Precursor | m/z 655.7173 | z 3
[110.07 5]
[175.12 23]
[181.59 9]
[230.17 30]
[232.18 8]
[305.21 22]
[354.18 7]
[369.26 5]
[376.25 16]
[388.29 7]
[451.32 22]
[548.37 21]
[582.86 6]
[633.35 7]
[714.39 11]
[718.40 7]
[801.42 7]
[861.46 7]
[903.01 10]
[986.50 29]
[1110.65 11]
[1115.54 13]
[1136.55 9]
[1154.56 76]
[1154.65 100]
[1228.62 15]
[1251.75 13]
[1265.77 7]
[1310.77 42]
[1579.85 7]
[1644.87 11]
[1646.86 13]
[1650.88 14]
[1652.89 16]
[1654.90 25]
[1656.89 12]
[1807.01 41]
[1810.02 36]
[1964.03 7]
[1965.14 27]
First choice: (+304.21)-K(+304.21)LEGQSPQQVSR - near certain
Mods: a TMTpro tag on the N-terminus and a TMTpro tag on K1
Chemical formula: C72[13C]14H147N21[15N]4O26
Monoisotopic mass: 1964.1300 Da
Precursor mass error: +0.0 ppm
Share of listed intensity explained: 23%
Bonds covered: 6 of 11
Protein match: Tax1-binding protein 1 homolog (Tax1bp1, Q3UKC1)
Species: Mus musculus
Peak labels: 175.12 [y1+], 305.21 [whole tag], 369.26 [b1++], 582.86 [b5++], 714.39 [y6+], 801.42 [y7+], 986.50 [y9+], 1115.54 [y10+], 1228.62 [y11+], 1251.75 [b6+], 1965.14 [precursor+]

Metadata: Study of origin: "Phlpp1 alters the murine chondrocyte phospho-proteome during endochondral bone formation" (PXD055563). Organism of origin: Mus musculus. Sample conditions: material: chondrocytes; extract: total protein (unenriched); fraction: 09. The protein sample was treated with trypsin for digestion. Tandem mass spectra were obtained on Orbitrap Fusion Lumos.